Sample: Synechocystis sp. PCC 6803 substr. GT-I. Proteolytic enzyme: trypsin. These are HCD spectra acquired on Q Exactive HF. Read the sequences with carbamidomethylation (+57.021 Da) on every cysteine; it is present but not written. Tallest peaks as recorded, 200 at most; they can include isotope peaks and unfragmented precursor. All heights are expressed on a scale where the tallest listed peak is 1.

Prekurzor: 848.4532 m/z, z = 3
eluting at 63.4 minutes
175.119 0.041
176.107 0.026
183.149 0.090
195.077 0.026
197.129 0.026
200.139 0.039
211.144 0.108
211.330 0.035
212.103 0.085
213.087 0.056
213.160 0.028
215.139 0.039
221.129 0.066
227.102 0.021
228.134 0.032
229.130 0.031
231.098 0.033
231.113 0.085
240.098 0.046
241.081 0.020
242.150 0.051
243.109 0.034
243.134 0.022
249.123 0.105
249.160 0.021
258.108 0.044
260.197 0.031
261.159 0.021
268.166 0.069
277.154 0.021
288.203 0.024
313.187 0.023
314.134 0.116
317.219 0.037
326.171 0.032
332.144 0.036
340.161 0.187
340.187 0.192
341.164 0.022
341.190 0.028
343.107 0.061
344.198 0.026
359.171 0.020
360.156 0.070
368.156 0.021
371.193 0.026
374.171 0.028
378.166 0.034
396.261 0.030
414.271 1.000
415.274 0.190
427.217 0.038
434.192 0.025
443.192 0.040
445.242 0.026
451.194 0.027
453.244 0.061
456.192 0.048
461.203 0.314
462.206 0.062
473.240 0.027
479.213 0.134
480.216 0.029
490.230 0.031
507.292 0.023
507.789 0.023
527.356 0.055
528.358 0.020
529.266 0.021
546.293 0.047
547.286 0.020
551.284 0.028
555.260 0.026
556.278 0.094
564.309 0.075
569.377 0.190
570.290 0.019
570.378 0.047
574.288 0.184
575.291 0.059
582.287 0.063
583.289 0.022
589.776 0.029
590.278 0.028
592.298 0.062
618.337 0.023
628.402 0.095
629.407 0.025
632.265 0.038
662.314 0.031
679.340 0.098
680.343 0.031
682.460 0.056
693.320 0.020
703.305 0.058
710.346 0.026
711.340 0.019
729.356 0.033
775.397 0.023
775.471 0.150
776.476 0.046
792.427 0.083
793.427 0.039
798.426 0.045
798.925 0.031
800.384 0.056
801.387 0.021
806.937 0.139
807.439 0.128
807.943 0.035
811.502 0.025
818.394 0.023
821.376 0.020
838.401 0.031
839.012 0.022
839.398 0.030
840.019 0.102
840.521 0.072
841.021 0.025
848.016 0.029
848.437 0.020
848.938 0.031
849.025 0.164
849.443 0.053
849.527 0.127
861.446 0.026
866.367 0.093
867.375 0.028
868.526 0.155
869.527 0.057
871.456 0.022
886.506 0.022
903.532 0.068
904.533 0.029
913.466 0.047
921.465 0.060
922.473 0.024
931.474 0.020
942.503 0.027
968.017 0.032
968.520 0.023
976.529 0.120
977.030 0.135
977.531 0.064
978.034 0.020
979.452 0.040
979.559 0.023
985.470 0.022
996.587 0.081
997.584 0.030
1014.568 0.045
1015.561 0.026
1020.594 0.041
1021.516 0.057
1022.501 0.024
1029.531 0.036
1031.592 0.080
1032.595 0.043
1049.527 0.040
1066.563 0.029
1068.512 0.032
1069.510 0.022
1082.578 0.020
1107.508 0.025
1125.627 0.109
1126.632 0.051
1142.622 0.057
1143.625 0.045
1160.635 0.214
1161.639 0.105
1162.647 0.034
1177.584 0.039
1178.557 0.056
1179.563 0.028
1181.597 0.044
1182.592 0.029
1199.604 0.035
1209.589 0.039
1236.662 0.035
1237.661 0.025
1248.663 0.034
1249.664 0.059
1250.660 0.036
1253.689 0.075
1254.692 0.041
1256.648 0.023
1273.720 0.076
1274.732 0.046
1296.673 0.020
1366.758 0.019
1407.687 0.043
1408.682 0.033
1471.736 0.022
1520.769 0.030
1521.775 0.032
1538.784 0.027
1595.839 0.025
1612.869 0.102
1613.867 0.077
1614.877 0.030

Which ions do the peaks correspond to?
260.197 (y2 +IK) | 317.219 (y3 +G) | 414.271 (y4 +P) | 527.356 (y5 +I) | 628.402 (y6 +T) | 775.471 (y7 +F) | 903.532 (y8 +Q) | 1031.592 (y9 +Q) | 1160.635 (y10 +E) | 1273.720 (y11 +I) | 1612.869 (y14 +PNQ) | 806.937 (y14++) | 871.456 (y15++ +E) | 976.529 (y17++ +PL) | 249.123 (b2 +FT) | 378.166 (b3 +E) | 479.213 (b4 +T) | 592.298 (b5 +I) | 931.474 (b8 +PLE) | 396.261 (y4-H2O) | 886.506 (y8-NH3) | 1014.568 (y9-NH3) | 507.292 (y9-H2O++) | 1142.622 (y10-H2O) | 1595.839 (y14-NH3) | 798.426 (y14-NH3++) | 968.017 (y17-NH3++) | 231.113 (b2-H2O) | 360.156 (b3-H2O) | 461.203 (b4-H2O) | 574.288 (b5-H2O) | 913.466 (b8-H2O) | 221.129 (a2) | 183.149 (int. IP-CO) | 197.129 (int. TI-H2O) | 211.144 (int. IP) | 212.103 (int. PN) | 213.087 (int. TE-H2O) | 215.139 (int. TI) | 227.102 (int. EP) | 231.098 (int. TE) | 240.098 (int. EQ-H2O) | 242.150 (int. QI) | 243.109 (int. NQ) | 243.134 (int. LE) | 258.108 (int. EQ) | 268.166 (int. IPG) | 314.134 (int. TET-H2O) | 332.144 (int. TET) | 340.161 (int. PNQ) | 340.187 (int. PLE) | 371.193 (int. QIE) | 453.244 (int. PNQI) | 551.284 (int. PLEPN) | 582.287 (int. PNQIE) | 679.340 (int. PLEPNQ) | 710.346 (int. PNQIEQ) | 341.164 (int. PNQ M+1) | 341.190 (int. PLE M+1) | 415.274 (y4 M+1) | 462.206 (b4-H2O M+1) | 480.216 (b4 M+1) | 507.789 (y9-H2O++ M+1) | 528.358 (y5 M+1) | 575.291 (b5-H2O M+1) | 583.289 (int. PNQIE M+1) | 629.407 (y6 M+1) | 680.343 (int. PLEPNQ M+1) | 776.476 (y7 M+1) | 798.925 (y14-NH3++ M+1) | 807.439 (y14++ M+1) | 807.943 (y14++ M+2) | 904.533 (y8 M+1) | 968.520 (y17-NH3++ M+1) | 977.030 (y17++ M+1) | 977.531 (y17++ M+2) | 978.034 (y17++ M+3) | 1032.595 (y9 M+1) | 1143.625 (y10-H2O M+1) | 1161.639 (y10 M+1) | 1162.647 (y10 M+2) | 1274.732 (y11 M+1) | 1613.867 (y14 M+1) | 1614.877 (y14 M+2)

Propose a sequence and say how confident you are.
FTETIPLEPNQIEQQFTIPGIK
Confidence in the match: secure
Not ruled out: none close